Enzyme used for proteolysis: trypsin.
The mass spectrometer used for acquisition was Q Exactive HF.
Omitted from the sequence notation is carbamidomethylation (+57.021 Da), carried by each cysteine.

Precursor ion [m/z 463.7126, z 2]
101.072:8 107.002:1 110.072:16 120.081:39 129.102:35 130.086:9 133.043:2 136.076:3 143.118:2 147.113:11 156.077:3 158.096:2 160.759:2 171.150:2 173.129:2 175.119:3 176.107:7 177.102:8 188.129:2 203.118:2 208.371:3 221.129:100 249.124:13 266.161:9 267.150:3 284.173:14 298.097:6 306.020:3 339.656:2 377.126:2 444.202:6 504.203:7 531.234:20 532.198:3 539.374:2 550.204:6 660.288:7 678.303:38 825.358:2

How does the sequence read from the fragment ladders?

Given a precursor m/z of 463.7126 and a charge of 2+, the neutral mass equals 925.411 Da.

y series (read from the C-terminus; start 19.018, water plus a proton):
y1 147.113: +128.095 = K
y2 284.173: +137.060 = H
y3 444.202: +160.029 = C(+57.02)
y4 531.234: +87.032 = S
y5 678.303: +147.069 = F
Subtracting the last y ion from MH+: 248.11 = possibly F + T

Result: [248.11]FSCHK, incomplete where a mass is shown.

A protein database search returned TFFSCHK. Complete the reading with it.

- TF: calculated 248.116, observed 248.11
Calculated mass 925.412 Da; observed 925.411 Da.

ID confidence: 99%
Peak identities:
mz,ion
221.129,a2
120.081,F immonium
678.303,y5
129.102,y1-18
531.234,y4
110.072,H immonium
284.173,y2
249.124,b2
147.113,y1
266.161,y2-18
130.086,y1-17
660.288,y5-18
298.097,int CH
444.202,y3
532.198,int FSCH
133.043,C(cam) immonium
339.656,y5^2+